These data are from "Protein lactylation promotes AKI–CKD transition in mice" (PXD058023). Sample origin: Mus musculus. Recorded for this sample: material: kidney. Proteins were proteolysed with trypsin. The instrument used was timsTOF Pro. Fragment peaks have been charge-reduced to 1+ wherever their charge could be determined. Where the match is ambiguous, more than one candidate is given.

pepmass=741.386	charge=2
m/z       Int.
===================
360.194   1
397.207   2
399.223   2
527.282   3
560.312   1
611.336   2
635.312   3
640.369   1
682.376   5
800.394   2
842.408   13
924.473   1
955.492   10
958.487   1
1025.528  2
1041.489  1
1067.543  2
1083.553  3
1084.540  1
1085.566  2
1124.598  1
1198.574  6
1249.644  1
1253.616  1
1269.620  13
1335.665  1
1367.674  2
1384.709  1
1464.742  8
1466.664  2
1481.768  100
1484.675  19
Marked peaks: y3 397.207; y4 611.336; y5 682.376; y6 842.408; y7 955.492; y8 1083.553; y9 1198.574; y10 1269.620; y10 2+ 635.312; b4 399.223; b5 527.282; b6 640.369; b7 800.394; b9 1085.566; b11 1335.665; b9-H2O 1067.543; precursor 1481.768
Possible sequences: {"IVADQLC(+57.02)AK(+86.04)YSK": "probable"}
Modified residues: carbamidomethylation on C7 and hydroxyisobutyrylation on K9; Molecular formula: C65H108N16O21S; Intensity explained: 79%; Bond coverage: 9 of 11; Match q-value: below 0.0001; Protein: IST1 homolog (Ist1, Q9CX00); Position in protein: 119-130; Protein's organism: Mus musculus; Observed mass: 1480.757 Da; Stretches of unproven order: I1-V2, Y10-S11